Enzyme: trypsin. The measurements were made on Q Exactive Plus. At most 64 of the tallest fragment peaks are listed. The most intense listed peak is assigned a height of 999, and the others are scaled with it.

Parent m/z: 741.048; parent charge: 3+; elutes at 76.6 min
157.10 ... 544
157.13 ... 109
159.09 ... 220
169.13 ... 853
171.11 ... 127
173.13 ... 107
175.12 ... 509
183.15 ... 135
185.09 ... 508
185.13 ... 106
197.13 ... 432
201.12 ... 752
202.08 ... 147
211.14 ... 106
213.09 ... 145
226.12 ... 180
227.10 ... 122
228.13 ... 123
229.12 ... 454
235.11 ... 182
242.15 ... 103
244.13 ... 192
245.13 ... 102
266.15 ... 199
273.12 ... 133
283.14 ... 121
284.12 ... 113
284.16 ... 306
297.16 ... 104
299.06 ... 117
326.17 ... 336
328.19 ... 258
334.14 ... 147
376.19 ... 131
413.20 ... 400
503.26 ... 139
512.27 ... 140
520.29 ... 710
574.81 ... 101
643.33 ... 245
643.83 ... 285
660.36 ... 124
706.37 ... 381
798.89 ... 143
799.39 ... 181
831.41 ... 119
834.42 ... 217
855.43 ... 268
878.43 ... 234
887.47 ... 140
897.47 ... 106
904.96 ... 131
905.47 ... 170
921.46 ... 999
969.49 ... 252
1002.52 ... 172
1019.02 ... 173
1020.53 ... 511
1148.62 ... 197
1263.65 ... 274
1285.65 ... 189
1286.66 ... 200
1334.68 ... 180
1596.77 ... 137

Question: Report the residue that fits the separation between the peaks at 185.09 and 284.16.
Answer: The gap is 99.07, which matches valine (V), residue mass 99.07.

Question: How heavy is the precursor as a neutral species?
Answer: In daltons, 2220.122, from (m/z − 1.00728) × 3.

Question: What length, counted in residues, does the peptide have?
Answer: Number of residues: 19.

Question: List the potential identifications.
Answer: SPVEVLDFADKVSQWPFTR, firm, 99%

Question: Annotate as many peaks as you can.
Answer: 157.10 [a2], 159.09 [W immonium], 169.13 [int. PV-CO], 175.12 [y1], 185.09 [b2], 197.13 [int. PV], 201.12 [int. VE-CO], 229.12 [int. VE], 244.13 [int. DK], 245.13 [int. PF], 266.15 [b3-H2O], 284.16 [b3], 326.17 [int. PVE], 328.19 [int. VEV], 334.14 [int. DFA], 376.19 [int. LDF], 413.20 [b4], 503.26 [y4-NH3], 512.27 [b5], 520.29 [y4], 574.81 [y9(2+)], 706.37 [y5], 798.89 [y13(2+)], 834.42 [y6], 855.43 [y14(2+)], 904.96 [y15(2+)], 905.47 [y15(2+) 13C], 921.46 [y7], 969.49 [y16(2+)], 1002.52 [y8-H2O], 1019.02 [y17(2+)], 1020.53 [y8], 1148.62 [y9], 1263.65 [y10], 1334.68 [y11], 1596.77 [y13]

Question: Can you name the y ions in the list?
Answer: y1, y4, y5, y6, y7, y8, y9, y10, y11, y13, y14, y15, y16 and y17.